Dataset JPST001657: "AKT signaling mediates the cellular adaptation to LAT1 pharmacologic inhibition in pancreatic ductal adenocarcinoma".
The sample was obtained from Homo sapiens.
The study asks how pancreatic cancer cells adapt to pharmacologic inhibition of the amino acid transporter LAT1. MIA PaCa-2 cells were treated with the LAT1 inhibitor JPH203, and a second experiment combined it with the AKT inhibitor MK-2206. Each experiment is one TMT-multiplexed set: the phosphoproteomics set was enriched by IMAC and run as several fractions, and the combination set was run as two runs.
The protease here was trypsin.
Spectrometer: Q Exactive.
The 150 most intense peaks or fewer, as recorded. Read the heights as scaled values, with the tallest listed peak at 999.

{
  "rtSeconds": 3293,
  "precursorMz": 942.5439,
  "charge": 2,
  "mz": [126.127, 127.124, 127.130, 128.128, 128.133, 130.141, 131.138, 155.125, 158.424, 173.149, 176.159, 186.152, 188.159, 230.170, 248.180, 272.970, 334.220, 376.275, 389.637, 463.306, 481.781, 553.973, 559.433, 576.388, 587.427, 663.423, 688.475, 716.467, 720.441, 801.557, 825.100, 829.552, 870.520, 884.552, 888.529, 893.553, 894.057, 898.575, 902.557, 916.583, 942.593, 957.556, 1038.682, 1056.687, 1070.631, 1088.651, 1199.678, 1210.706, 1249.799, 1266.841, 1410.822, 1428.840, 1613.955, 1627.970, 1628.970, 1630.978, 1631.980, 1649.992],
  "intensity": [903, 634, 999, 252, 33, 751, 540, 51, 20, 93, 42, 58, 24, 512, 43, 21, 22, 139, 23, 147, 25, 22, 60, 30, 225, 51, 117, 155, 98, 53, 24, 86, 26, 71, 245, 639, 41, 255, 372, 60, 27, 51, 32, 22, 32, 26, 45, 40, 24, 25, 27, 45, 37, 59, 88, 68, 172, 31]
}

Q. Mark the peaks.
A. {"126.127": "reporter", "127.124": "reporter", "127.130": "reporter", "128.128": "reporter", "128.133": "reporter", "130.141": "reporter", "131.138": "reporter", "230.170": "cleaved tag", "376.275": "y1", "463.306": "y2", "559.433": "a1", "576.388": "y3", "587.427": "b1", "663.423": "y4", "688.475": "a2", "716.467": "b2", "720.441": "y5", "801.557": "a3", "829.552": "b3", "870.520": "y7-H2O", "888.529": "y7", "893.553": "precursor-H3PO4²⁺", "894.057": "precursor-H3PO4²⁺ iso1", "898.575": "b4-H3PO4", "957.556": "y8-H3PO4", "1070.631": "y9-H3PO4", "1199.678": "y10-H3PO4", "1210.706": "b8-H3PO4", "1410.822": "b10-H3PO4"}

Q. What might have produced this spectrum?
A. (+229.16)-K(+229.16)ELS(+79.97)PAGSISK(+229.16) (0.99)

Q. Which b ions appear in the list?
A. b1, b2 and b3.

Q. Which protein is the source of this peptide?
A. Poly(A)-specific ribonuclease PARN (PARN, O95453), residues 616 to 626.

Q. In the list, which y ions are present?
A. y1, y2, y3, y4, y5 and y7.